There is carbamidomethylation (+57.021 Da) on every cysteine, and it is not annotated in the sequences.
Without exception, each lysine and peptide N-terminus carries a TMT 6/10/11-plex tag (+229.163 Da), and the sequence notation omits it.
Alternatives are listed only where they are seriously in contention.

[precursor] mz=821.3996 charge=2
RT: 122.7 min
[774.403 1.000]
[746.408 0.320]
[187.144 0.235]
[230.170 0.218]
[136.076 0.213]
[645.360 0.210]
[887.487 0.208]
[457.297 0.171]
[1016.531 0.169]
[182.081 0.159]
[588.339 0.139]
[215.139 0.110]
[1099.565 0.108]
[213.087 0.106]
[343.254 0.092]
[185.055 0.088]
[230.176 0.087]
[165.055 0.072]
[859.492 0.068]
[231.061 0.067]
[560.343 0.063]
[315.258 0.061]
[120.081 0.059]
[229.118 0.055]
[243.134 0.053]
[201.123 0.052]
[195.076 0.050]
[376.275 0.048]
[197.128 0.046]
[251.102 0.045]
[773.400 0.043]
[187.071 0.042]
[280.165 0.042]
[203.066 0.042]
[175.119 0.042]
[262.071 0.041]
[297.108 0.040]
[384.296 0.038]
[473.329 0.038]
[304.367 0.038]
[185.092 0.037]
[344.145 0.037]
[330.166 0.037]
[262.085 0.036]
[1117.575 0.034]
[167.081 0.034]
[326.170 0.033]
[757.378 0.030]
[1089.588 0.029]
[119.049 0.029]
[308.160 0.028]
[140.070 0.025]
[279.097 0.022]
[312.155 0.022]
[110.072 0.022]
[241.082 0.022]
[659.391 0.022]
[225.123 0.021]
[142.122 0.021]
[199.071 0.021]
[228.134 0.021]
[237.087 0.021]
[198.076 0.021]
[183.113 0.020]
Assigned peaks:
182.08 → y1
297.11 → y2
343.25 → b1
457.30 → b2
588.34 → b3
645.36 → b4
774.40 → b5
887.49 → b6
1016.53 → b7
1117.58 → b8
279.10 → y2-H2O
757.38 → b5-NH3
1099.57 → b8-H2O
315.26 → a1
560.34 → a3
746.41 → a5
859.49 → a6
1089.59 → a8
187.07 → internal GE
187.14 → internal TL-CO
197.13 → internal TL-H2O
201.12 → internal LD-CO
203.07 → internal DD-CO
215.14 → internal TL
225.12 → internal EI-H2O
229.12 → internal LD
231.06 → internal DD
243.13 → internal EI
312.16 → internal TLD-H2O
330.17 → internal TLD
344.15 → internal LDD
136.08 → immonium Y
230.17 → intact tag
Top candidate: LNMGEIETLDDY [99%]
Formula: C68[13C]4H113N14[15N]O26S | Precursor mass error: +2.4 ppm | Explained intensity: 77% | Bonds covered: 10 of 11 | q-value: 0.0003 | Source protein: GRB10-interacting GYF protein 2 (GIGYF2, Q6Y7W6) | Protein's organism: Homo sapiens

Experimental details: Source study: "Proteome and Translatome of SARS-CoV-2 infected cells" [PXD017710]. organism=Homo sapiens. Recorded for this sample: run type: fraction series; material: cells; fraction: 1. Cleavage enzyme: trypsin. MS2 spectra: HCD, acquired on Q Exactive HF.